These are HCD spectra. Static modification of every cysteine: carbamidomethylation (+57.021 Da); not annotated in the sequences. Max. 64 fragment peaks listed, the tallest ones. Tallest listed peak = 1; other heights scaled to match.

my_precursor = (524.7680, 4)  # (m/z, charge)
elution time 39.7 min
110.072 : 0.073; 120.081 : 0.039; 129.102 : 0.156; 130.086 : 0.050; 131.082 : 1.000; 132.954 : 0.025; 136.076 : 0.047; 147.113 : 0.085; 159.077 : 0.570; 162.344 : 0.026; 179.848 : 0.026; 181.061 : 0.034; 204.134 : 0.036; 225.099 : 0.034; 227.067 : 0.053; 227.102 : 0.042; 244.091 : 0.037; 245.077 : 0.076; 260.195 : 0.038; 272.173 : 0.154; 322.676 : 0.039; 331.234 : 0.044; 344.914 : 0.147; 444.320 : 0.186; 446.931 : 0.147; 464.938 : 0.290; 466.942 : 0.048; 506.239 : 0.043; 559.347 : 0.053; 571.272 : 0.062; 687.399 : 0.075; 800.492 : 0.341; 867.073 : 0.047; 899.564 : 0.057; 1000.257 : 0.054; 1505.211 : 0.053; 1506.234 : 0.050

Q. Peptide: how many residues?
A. 19 residues.

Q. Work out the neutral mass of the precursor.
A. Neutral mass: 2095.043 Da; formula: (m/z − 1.00728) × 4.

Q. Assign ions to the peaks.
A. 147.11 y1 +K, 260.20 y2 +L, 331.23 y3 +A, 444.32 y4 +I, 559.35 y5 +D, 687.40 y6 +Q, 800.49 y7 +I, 899.56 y8 +V, 159.08 b2 +SA, 129.10 y1-H2O, 130.09 y1-NH3, 131.08 a2, 225.10 internal SH, 227.07 internal ED-H2O, 227.10 internal PE, 245.08 internal ED, 571.27 internal PEKSE, 110.07 immonium H

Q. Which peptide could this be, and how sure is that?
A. {"SAEDPEKSESHVIQDIALK": "99%"}

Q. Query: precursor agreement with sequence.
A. Calculation gives m/z 524.7681, hence an error of -0.2 ppm.

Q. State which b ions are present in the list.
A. b2.

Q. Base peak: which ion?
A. m/z 131.082, ion a2, the first 2 residues (SA), charge 1+, minus CO.